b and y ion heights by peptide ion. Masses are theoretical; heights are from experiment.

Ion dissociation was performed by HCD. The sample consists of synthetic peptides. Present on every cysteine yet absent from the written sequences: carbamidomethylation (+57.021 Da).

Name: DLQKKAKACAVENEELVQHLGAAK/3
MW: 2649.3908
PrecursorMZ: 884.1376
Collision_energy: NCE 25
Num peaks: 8
607.3397 100 b11++
671.8610 100 b12++
724.4100 50 y7
793.4037 100 b14++
823.4785 50 y8
857.9250 100 b15++
914.4671 100 b16++
1019.5229 50 y19++

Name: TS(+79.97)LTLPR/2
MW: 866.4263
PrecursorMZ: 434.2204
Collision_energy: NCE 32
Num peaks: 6
175.1190 7 y1
269.0533 3 b2
272.1717 28 y2
385.2558 24 y3
486.3035 100 y4
599.3875 13 y5

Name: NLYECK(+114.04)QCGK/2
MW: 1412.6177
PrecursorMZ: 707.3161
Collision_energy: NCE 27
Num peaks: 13
204.1343 16 y2
228.1343 52 b2
364.1649 21 y3
391.1976 38 b3
492.2235 16 y4
512.2209 7 y7++
520.2402 9 b4
593.7526 76 y8++
650.2947 40 y9++
734.3614 18 y5
894.3920 60 y6
1023.4346 91 y7
1186.4979 100 y8

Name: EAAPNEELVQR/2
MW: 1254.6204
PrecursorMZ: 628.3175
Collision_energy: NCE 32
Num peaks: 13
175.1190 10 y1
201.0870 25 b2
272.1241 6 b3
303.1775 13 y2
402.2459 16 y3
492.7591 100 y8++
515.3300 18 y4
528.2776 14 y9++
644.3726 18 y5
773.4152 22 y6
887.4581 27 y7
984.5109 57 y8
1055.5480 8 y9